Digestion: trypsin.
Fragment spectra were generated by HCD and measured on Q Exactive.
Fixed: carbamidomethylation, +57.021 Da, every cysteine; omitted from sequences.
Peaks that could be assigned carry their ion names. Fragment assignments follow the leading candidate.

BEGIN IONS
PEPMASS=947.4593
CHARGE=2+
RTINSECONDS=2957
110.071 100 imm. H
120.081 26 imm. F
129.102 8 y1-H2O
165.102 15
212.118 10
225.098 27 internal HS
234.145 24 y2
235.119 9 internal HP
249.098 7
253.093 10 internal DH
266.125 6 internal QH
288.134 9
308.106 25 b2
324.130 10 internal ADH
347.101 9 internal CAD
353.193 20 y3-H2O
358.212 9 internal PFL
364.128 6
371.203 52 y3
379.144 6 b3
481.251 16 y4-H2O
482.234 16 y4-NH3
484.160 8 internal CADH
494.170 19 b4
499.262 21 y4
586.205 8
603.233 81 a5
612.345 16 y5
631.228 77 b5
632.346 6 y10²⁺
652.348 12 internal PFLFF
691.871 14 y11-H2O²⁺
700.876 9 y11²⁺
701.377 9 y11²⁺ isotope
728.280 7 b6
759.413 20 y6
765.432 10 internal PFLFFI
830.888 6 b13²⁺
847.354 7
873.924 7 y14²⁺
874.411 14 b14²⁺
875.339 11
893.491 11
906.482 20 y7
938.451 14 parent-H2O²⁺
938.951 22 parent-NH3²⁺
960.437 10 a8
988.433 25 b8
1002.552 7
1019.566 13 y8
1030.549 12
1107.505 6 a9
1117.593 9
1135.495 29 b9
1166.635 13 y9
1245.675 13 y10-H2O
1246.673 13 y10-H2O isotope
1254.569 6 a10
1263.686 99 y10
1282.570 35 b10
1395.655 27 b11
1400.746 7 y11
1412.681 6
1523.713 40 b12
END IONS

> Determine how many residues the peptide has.
Number of residues: 15.

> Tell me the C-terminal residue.
Lysine (K)

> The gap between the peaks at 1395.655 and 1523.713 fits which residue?
A gap of 128.058 fits glutamine (Q), residue mass 128.059.

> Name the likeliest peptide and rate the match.
FCADHPFLFFIQHSK (near certain)

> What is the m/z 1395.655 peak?
m/z 1395.655, ion b11, the first 11 residues (FCADHPFLFFI), charge 1+.